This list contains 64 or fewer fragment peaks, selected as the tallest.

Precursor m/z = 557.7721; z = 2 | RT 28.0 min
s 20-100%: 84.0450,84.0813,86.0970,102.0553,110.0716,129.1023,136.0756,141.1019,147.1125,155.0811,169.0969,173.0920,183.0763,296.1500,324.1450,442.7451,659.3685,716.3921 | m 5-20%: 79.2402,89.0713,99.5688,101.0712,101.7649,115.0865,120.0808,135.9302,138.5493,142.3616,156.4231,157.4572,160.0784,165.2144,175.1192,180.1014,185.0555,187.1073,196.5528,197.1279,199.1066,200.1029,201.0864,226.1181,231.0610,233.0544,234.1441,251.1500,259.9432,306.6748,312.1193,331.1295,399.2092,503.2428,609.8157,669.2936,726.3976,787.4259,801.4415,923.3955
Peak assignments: 147.1125 [y1 +K] | 234.1441 [y2 +S] | 659.3685 [y7] | 716.3921 [y8 +G] | 787.4259 [y9 +A] | 442.7451 [y10 2+ +P] | 231.0610 [b2 +DD] | 129.1023 [y1-H2O] | 226.1181 [internal PAG] | 84.0813 [imm. K-NH3] | 86.0970 [imm. L/I]
Plausible peptides: {"DDPAGPAGSISK": "very strong, 99%"}
Molecular formula: C46H75N13O19; Precursor error: -0.5 ppm; Matched intensity: 35%; Source protein: Ubiquitin carboxyl-terminal hydrolase (MINDY1, A0A671UN52); Protein positions: 21-32; Taxon: Sparus aurata; Observed mass: 1113.530 Da; Residues whose order the peaks leave open: P6-I10

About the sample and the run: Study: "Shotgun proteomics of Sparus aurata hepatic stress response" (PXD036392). The sample derives from Sparus aurata. The proteins had been digested by trypsin. Note that the instrument was Q Exactive.